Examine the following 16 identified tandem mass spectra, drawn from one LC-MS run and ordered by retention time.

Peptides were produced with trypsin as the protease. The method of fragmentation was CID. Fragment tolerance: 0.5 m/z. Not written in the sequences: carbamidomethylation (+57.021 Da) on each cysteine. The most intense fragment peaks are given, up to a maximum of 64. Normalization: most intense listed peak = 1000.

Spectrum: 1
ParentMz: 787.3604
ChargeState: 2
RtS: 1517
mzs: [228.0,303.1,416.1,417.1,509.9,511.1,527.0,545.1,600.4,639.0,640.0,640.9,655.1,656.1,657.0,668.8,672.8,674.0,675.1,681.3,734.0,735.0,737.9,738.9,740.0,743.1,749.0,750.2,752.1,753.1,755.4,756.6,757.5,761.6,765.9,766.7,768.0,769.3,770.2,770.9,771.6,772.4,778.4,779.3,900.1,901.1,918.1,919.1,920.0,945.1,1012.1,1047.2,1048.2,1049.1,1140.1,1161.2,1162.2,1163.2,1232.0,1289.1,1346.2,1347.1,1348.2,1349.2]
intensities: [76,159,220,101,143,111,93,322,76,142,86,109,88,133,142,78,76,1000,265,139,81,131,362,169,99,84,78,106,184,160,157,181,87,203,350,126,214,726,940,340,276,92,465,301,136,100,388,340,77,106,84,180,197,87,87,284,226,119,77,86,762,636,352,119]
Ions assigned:
ion	m/z
b(2)	228.0
y(2)	303.1
y(3)	416.1
b(6)-NH3	509.9
b(6)	527.0
y(4)	545.1
b(7)-NH3	639.0
b(7) or y(5)-H2O	656.1
y(5)-NH3	657.0
y(5)	674.0
y(5) M+1	675.1
y(13)^2	737.9
b(8)-NH3	768.0
parent-H2O^2	778.4
b(9)	900.1
b(9) M+1	901.1
y(7)	918.1
b(10)-NH3	1012.1
y(8)	1047.2
b(11)-H2O	1140.1
y(9)	1161.2
y(9) M+1	1162.2
y(11)	1289.1
y(12)	1346.2
y(12) M+1	1347.1
Candidate sequences:
1) VQGGANEEDEELQR (99%)
Modified residues: none
Monoisotopic mass: 1572.7016 Da
Bonds covered: 10 of 13
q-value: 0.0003
Order not fixed by the main ion series: G4-A5, E8-D9, Q13-R14

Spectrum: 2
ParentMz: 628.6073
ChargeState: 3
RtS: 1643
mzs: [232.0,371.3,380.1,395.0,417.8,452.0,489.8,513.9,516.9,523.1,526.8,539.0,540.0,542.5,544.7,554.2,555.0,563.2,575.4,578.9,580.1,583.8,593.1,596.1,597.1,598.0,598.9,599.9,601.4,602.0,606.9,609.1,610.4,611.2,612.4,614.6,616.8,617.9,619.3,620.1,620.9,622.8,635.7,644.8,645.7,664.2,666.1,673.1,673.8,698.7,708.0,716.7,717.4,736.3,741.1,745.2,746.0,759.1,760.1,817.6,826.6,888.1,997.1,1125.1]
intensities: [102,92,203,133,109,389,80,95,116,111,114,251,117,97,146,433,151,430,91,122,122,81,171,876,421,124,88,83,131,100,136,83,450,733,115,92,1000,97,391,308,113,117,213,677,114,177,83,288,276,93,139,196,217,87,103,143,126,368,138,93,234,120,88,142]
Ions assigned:
ion	m/z
y(2)	232.0
y(7)^2	380.1
y(3)	395.0
y(4)	452.0
b(9)-H2O^2	489.8
y(5)	539.0
y(5) M+1	540.0
b(10)-H2O^2	554.2
b(10)^2	563.2
y(6)	596.1
y(6) M+1	597.1
y(12)^2	611.2
b(11)-H2O^2	635.7
b(11)^2	644.8
b(12)-H2O^2 or b(5)	664.2
b(12)^2	673.1
b(13)^2	716.7
y(7)-H2O	741.1
b(14)^2	745.2
y(7)	759.1
y(7) M+1	760.1
b(15)-H2O^2	817.6
b(15)^2	826.6
y(8)	888.1
Candidate sequences:
1) KNEYESTGSEYGSGYGR (99%)
Modified residues: none
Monoisotopic mass: 1882.7969 Da
Bonds covered: 8 of 16
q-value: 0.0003
Order not fixed by the main ion series: K1-E5, S6-S9, G16-R17

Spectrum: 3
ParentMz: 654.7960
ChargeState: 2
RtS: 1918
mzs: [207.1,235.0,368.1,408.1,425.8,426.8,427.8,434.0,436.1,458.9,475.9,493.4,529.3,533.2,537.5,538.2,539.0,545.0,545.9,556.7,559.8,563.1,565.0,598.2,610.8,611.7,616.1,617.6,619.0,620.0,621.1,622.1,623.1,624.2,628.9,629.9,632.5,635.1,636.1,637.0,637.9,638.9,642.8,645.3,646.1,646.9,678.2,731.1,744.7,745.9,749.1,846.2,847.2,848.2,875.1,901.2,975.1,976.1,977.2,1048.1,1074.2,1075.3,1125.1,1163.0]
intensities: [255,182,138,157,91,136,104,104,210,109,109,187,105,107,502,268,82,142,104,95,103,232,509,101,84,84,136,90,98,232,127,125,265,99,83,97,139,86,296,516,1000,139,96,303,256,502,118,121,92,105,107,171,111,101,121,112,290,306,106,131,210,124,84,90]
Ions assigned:
ion	m/z
a(2)	207.1
b(2)	235.0
y(3)	408.1
y(9)^2	537.5
y(4)	545.0
y(5)	616.1
parent-H2O^2	645.3
y(6)	731.1
y(7)	846.2
y(7) M+1	847.2
b(8)	901.2
y(8)	975.1
y(9)	1074.2
y(9) M+1	1075.3
Candidate sequences:
1) SFVEDDAHFNK (99%)
Modified residues: none
Monoisotopic mass: 1307.5782 Da
Bonds covered: 7 of 10
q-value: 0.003
Order not fixed by the main ion series: S1-F2, F9-K11

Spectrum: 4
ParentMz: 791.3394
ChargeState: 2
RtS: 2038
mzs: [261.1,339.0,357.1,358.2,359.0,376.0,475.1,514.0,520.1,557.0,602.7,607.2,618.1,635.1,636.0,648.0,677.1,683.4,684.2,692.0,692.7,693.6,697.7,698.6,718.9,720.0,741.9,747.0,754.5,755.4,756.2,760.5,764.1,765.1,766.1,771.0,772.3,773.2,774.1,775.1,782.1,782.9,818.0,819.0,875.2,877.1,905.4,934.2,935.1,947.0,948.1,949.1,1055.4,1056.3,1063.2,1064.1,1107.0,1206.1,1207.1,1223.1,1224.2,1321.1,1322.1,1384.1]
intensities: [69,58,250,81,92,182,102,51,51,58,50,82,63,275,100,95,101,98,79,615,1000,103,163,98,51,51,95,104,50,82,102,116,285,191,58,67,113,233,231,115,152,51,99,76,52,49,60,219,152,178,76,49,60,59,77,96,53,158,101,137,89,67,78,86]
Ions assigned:
ion	m/z
y(2)	261.1
b(3)	359.0
y(3)	376.0
y(4)	475.1
y(5)-NH3	618.1
y(5)	635.1
y(5) M+1	636.0
b(5)	648.0
a(6)	677.1
y(11)^2	692.7
y(12)^2	741.9
y(6)	764.1
parent-H2O^2	782.1
b(7)	818.0
y(7)	877.1
y(8)	934.2
y(8) M+1	935.1
b(8)	947.0
b(8) M+1	948.1
y(9)	1063.2
b(9)	1107.0
b(10) or y(10)-NH3	1206.1
y(10)	1223.1
y(10) M+1	1224.2
b(11)	1321.1
Candidate sequences:
1) VVCCEGLECVDNK (99%)
Modified residues: only the fixed ones
Monoisotopic mass: 1580.6633 Da
Bonds covered: 11 of 12
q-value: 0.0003
Order not fixed by the main ion series: N12-K13

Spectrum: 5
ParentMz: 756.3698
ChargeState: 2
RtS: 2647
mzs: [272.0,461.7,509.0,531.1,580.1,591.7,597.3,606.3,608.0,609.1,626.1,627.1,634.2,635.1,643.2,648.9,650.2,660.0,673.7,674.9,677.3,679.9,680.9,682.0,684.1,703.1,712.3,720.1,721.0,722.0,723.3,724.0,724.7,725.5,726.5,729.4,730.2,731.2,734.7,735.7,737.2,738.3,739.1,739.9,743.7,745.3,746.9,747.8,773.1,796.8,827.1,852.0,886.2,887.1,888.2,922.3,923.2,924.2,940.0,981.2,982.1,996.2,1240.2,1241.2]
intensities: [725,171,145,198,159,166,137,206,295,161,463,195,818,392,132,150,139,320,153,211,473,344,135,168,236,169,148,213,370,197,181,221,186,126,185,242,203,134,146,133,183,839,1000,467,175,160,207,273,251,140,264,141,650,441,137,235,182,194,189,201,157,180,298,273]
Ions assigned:
ion	m/z
y(2)	272.0
b(5)-H2O	509.0
y(5)	531.1
b(6)-H2O	608.0
b(6)	626.1
b(6) M+1	627.1
y(12)^2	634.2
y(6)	660.0
b(7)	739.1
y(7)	773.1
b(8)	852.0
y(8)	886.2
y(8) M+1	887.1
b(9)	981.2
b(9) M+1	982.1
b(12)	1240.2
b(12) M+1	1241.2
Candidate sequences:
1) EDPQGVLLESGDPR (90%)
Modified residues: none
Monoisotopic mass: 1510.7264 Da
Bonds covered: 6 of 13
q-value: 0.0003
Order not fixed by the main ion series: E1-D2, P3-V6, S10-D12, P13-R14

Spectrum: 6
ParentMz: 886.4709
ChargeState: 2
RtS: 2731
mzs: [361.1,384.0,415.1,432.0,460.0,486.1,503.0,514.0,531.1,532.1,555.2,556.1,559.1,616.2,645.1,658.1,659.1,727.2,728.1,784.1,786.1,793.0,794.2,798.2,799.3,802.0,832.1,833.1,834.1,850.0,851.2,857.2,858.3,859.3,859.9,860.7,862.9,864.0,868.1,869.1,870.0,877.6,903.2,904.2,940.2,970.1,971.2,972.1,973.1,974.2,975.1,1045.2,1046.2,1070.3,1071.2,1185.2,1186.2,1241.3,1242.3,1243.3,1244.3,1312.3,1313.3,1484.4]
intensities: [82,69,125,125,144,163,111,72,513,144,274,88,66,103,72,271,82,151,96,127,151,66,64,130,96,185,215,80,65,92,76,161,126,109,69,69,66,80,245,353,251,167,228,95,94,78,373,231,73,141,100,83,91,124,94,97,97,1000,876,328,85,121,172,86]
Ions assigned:
ion	m/z
a(5)	432.0
b(5)	460.0
a(6)	503.0
b(6)	531.1
b(6) M+1	532.1
y(7)	559.1
y(8)	616.2
b(8)	727.2
b(9)	798.2
y(10)	832.1
y(10) M+1	833.1
b(10)	869.1
b(10) M+1	870.0
y(11)	903.2
y(11) M+1	904.2
b(11)	940.2
y(12)	974.2
y(12) M+1	975.1
y(13)	1045.2
y(15)	1241.3
y(15) M+1	1242.3
y(16)	1312.3
Candidate sequences:
1) FAVAAAPVAAADTGAGAAAAK (90%)
Modified residues: none
Monoisotopic mass: 1770.9264 Da
Bonds covered: 8 of 20
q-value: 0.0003
Order not fixed by the main ion series: F1-A5, P7-V8, D12-T13, A15-K21

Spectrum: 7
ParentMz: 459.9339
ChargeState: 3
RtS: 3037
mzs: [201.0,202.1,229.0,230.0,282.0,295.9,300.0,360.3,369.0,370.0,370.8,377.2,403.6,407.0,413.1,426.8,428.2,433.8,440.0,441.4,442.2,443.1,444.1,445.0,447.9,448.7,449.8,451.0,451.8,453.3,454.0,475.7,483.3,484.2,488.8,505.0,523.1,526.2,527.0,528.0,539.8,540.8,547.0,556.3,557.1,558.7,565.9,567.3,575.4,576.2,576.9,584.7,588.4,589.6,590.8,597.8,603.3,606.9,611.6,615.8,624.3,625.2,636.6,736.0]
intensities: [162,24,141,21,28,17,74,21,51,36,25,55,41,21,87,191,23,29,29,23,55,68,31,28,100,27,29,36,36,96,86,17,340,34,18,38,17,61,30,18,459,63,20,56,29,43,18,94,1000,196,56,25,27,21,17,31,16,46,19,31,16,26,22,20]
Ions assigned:
ion	m/z
a(2)	201.0
b(2)	229.0
b(3)	300.0
b(4)	413.1
y(8)^2	426.8
parent-H2O^3	454.0
y(9)^2	483.3
b(5)	526.2
y(10)^2	539.8
y(11)^2	575.4
b(6)	625.2
Candidate sequences:
1) DLAILVHGPSVTR (90%)
Modified residues: none
Monoisotopic mass: 1376.7776 Da
Bonds covered: 5 of 12
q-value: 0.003
Order not fixed by the main ion series: D1-L2, H7-R13

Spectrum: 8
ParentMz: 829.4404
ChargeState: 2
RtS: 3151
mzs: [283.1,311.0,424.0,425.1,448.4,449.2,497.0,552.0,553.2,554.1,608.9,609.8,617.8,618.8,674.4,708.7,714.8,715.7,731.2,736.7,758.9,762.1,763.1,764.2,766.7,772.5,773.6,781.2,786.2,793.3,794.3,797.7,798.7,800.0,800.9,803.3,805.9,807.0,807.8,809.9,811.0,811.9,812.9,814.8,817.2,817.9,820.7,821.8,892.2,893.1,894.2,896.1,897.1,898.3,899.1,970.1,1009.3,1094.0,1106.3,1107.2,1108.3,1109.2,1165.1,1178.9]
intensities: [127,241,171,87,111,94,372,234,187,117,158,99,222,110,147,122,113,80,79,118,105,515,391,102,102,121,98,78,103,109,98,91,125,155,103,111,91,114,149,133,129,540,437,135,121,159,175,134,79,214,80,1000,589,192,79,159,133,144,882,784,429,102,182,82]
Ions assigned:
ion	m/z
b(2)	311.0
b(3)	424.0
b(4)	552.0
y(11)^2	617.8
y(12)^2	674.4
b(6)	762.1
y(7)-H2O	781.2
y(8)	896.1
y(8) M+1	897.1
y(9)	1009.3
y(10)	1106.3
y(10) M+1	1107.2
Candidate sequences:
1) FYLQPLPPQEAAQR (90%)
Modified residues: none
Monoisotopic mass: 1656.8624 Da
Bonds covered: 5 of 13
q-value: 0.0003
Order not fixed by the main ion series: F1-Y2, P7-R14

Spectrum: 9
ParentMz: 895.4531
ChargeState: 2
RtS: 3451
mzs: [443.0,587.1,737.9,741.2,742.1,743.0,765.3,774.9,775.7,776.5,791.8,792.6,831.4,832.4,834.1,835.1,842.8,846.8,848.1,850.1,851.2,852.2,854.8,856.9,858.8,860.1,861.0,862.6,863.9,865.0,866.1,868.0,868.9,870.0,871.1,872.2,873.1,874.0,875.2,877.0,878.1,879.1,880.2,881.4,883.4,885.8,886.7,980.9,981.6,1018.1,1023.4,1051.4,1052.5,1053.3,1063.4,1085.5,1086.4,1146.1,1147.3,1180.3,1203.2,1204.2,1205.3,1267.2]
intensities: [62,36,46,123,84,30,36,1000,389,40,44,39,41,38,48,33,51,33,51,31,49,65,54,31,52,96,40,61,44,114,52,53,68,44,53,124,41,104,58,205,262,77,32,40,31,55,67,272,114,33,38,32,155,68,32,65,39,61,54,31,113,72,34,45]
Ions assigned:
ion	m/z
b(8)	741.2
y(16)^2	774.9
y(18)^2	860.1
y(13)	1203.2
y(13) M+1	1204.2
Candidate sequences:
1) AGIPTFGPSSEAAALEGSK (90%)
Modified residues: none
Monoisotopic mass: 1788.8894 Da
Bonds covered: 4 of 18
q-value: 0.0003
Order not fixed by the main ion series: G2-I3, P4-F6, G7-P8, S9-K19

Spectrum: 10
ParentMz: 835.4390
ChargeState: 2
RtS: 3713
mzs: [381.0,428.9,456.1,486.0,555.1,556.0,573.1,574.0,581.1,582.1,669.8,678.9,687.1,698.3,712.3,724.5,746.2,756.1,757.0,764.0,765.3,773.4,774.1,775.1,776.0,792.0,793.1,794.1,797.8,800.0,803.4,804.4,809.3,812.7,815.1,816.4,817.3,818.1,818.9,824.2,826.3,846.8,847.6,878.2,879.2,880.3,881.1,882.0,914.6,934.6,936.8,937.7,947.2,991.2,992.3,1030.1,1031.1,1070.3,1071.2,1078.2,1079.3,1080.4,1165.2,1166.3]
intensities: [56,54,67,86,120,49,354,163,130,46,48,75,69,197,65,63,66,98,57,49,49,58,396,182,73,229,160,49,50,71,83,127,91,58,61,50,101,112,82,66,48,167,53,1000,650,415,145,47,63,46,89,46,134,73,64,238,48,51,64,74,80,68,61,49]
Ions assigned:
ion	m/z
y(3)	381.0
y(5)	581.1
y(5) M+1	582.1
b(6)	678.9
b(7)-H2O	774.1
b(7)-H2O M+1	775.1
b(7)	792.0
y(8)	878.2
y(8) M+1	879.2
b(10)-H2O	1071.2
Candidate sequences:
1) FVEESSIPTVTVFSK (98%)
Modified residues: none
Monoisotopic mass: 1668.8611 Da
Bonds covered: 4 of 14
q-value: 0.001
Order not fixed by the main ion series: F1-S6, P8-V10, T11-V12, F13-K15

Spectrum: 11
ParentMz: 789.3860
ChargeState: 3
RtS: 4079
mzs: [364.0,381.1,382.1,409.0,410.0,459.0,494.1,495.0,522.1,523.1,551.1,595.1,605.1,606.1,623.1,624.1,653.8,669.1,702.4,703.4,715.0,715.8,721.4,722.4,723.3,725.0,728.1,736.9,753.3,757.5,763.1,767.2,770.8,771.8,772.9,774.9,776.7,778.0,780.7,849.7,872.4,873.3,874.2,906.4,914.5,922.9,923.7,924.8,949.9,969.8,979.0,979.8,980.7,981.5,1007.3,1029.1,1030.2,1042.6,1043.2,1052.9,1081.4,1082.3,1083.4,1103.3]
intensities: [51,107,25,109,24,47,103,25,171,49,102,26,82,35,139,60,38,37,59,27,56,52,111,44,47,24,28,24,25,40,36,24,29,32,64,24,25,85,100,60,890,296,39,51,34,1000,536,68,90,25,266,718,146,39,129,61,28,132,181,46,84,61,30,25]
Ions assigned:
ion	m/z
a(4)	381.1
b(4)	409.0
b(4) M+1	410.0
a(5)	494.1
b(5)	522.1
b(5) M+1	523.1
b(6)-H2O	605.1
b(6)-H2O M+1	606.1
b(6)	623.1
b(6) M+1	624.1
y(20)^3	721.4
y(14)^2	780.7
y(16)^2	872.4
y(17)^2	922.9
y(18)^2	979.8
y(19)^2	1052.9
y(20)^2	1081.4
Candidate sequences:
1) GFGFITPSDGGEDLFVHQSSIR (90%)
Modified residues: none
Monoisotopic mass: 2365.1339 Da
Bonds covered: 6 of 21
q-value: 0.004
Order not fixed by the main ion series: G1-F2, P7-S8, D9-R22

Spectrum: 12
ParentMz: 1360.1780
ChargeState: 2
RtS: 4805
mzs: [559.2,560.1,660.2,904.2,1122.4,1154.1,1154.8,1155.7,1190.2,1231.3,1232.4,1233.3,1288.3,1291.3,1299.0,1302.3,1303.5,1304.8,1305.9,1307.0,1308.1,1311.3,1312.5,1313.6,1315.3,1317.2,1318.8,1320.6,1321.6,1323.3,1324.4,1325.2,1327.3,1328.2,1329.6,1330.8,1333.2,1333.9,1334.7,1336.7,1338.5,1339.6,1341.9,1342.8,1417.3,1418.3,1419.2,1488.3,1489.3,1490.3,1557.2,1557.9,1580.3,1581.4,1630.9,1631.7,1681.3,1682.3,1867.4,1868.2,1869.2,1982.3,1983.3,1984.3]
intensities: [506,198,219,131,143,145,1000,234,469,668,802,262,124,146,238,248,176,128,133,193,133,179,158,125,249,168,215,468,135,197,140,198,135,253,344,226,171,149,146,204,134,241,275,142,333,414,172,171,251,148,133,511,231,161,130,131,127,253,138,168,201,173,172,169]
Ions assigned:
ion	m/z
y(5)	559.2
y(5) M+1	560.1
y(6)	660.2
y(8)	904.2
b(10)-NH3	1122.4
y(20)^2	1154.8
y(21)^2	1190.2
y(11)	1231.3
b(11)	1302.3
b(11) M+1	1303.5
y(13)	1417.3
b(13)	1488.3
Candidate sequences:
1) QVLAPEVDWTYGEPTEMLTPITTK (90%)
Modified residues: none
Monoisotopic mass: 2718.3462 Da
Bonds covered: 7 of 23
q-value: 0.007
Order not fixed by the main ion series: Q1-L3, P5-Y11, G12-E13, P14-E16, M17-L18, P20-K24

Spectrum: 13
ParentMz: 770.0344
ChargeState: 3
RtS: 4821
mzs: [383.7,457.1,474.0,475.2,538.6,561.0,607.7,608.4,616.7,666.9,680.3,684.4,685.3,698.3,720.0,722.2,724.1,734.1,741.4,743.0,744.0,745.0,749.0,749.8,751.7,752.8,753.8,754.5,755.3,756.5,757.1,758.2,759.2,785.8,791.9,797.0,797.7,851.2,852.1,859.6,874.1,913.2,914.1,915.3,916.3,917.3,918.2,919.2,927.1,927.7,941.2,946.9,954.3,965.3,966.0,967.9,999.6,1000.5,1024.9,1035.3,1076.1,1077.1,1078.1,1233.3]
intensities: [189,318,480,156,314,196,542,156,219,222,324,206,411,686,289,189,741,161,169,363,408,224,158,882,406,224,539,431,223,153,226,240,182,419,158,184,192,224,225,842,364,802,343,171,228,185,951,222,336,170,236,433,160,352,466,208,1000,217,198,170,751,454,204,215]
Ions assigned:
ion	m/z
y(6)^2	383.7
y(7)^2 or b(4)-NH3	457.1
b(4)	474.0
y(8)^2	538.6
b(5)	561.0
b(12)-H2O^2	607.7
b(12)^2	616.7
b(13)^2	698.3
a(8)	758.2
y(13)^2	797.7
y(15)^2	874.1
y(7)	913.2
y(7) M+1	914.1
y(16)^2	918.2
y(8)	1076.1
y(8) M+1	1077.1
Candidate sequences:
1) FNIVSPGADMSIYFPYTEEK (90%)
Modified residues: none
Monoisotopic mass: 2307.0769 Da
Bonds covered: 6 of 19
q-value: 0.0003
Order not fixed by the main ion series: F1-V4, P6-G7, A8-I12, P15-K20

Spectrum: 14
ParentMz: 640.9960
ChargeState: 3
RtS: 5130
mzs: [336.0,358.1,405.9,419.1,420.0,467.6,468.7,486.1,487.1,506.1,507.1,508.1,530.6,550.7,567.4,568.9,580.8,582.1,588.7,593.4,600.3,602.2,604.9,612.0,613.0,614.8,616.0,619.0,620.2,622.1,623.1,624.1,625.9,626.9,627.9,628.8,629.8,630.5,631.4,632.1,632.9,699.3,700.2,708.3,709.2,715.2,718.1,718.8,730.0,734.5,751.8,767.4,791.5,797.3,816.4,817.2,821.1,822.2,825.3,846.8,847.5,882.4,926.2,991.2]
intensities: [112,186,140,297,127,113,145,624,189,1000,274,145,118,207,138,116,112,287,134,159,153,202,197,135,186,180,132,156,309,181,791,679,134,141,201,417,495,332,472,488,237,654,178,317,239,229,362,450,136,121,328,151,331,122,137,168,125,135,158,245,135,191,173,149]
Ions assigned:
ion	m/z
y(3)	419.1
b(5)	486.1
b(5) M+1	487.1
y(4)	506.1
y(4) M+1	507.1
b(11)^2	550.7
y(5)-NH3	602.2
b(14)-H2O^2	699.3
b(14)^2	708.3
y(13)^2	718.8
b(15)^2	751.8
b(16)-H2O^2	791.5
b(8)	817.2
y(7)	821.1
y(15)^2	825.3
Candidate sequences:
1) SALDVSPFGLIDSLSPM(ox)R (99%)
Modified residues: oxidation on M17
Monoisotopic mass: 1919.9663 Da
Bonds covered: 6 of 17
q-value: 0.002
Order not fixed by the main ion series: S1-L3, D4-V5, S6-F8, G9-I11, D12-L14, P16-R18

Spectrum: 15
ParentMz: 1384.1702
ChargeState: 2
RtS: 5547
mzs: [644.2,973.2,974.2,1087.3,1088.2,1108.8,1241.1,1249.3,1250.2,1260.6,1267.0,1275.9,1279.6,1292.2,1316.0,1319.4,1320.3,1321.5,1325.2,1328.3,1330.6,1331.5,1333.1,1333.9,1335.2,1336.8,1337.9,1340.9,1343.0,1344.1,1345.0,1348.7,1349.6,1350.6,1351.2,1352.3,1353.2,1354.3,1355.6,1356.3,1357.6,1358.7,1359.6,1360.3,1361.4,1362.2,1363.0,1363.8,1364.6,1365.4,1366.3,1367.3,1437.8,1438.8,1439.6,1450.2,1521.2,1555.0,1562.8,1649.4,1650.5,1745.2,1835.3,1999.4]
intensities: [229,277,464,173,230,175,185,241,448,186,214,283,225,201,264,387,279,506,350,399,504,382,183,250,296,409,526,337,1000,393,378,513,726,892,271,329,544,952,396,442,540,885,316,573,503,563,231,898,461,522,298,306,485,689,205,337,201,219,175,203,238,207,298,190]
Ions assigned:
ion	m/z
y(6)	644.2
y(23)^2	1279.6
Candidate sequences:
1) IPSLDEDYGQEAAEYLSELTLGTPR (85%)
Modified residues: none
Monoisotopic mass: 2766.3236 Da
Bonds covered: 2 of 24
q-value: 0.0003
Order not fixed by the main ion series: I1-P2, S3-L19, T20-R25

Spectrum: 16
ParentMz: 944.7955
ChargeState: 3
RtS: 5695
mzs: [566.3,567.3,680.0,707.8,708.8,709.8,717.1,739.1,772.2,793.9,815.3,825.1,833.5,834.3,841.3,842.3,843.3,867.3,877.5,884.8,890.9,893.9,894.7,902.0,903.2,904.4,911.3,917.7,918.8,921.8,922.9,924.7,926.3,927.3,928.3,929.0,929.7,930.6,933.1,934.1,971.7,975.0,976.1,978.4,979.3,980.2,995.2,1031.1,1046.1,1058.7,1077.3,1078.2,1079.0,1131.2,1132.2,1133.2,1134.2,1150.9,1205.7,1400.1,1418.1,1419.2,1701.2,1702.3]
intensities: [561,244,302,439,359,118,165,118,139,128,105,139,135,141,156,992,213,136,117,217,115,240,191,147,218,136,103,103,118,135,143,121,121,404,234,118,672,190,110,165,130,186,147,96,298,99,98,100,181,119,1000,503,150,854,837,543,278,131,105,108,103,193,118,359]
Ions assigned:
ion	m/z
y(9)^2	566.3
b(6)	680.0
y(12)^2	707.8
y(6)	717.1
b(16)-H2O^2	842.3
y(15)^2	893.9
y(7)	903.2
y(16)^2	929.7
b(9)	975.0
b(9) M+1	976.1
y(17)^2	979.3
b(10)	1046.1
b(19)^2	1058.7
y(19)^2	1077.3
y(9)	1131.2
b(13)	1418.1
Candidate sequences:
1) DGSWSFPVVADEQPSVPMWNPVLFK (90%)
Modified residues: none
Monoisotopic mass: 2831.3629 Da
Bonds covered: 8 of 24
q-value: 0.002
Order not fixed by the main ion series: D1-F6, P7-V8, D11-Q13, P14-V16, P17-M18, N20-K25